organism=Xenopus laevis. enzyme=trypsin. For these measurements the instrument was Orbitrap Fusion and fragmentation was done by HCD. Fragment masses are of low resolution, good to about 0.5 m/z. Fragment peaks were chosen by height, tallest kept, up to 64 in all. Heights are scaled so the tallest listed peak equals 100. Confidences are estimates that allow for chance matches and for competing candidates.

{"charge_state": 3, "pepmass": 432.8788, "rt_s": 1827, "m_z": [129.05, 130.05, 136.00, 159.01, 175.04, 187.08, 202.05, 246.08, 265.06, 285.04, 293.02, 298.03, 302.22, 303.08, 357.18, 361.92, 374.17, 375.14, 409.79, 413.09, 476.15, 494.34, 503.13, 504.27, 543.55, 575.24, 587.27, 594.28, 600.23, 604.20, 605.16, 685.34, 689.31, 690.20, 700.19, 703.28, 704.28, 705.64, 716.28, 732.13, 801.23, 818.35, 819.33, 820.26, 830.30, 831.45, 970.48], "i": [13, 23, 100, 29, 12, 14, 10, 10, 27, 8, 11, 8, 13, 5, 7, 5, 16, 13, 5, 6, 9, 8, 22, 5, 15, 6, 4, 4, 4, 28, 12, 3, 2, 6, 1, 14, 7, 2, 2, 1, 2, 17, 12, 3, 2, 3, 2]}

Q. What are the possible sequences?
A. YEWDVTEARK - 0.99

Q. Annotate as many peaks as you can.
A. y1-H2O 129.05 | y1-NH3 130.05 | imm(Y) 136.00 | imm(W) 159.01 | y5+++ 202.05 | a2 265.06 | y2-H2O 285.04 | b2 293.02 | y3-NH3 357.18 | y3 374.17 | y7++ 409.79 | y4 or y8++ 503.13 | y5-NH3 587.27 | y5 604.20 | y5 isotope 605.16 | y6-H2O 685.34 | y6 703.28 | y6 isotope 704.28 | y7 818.35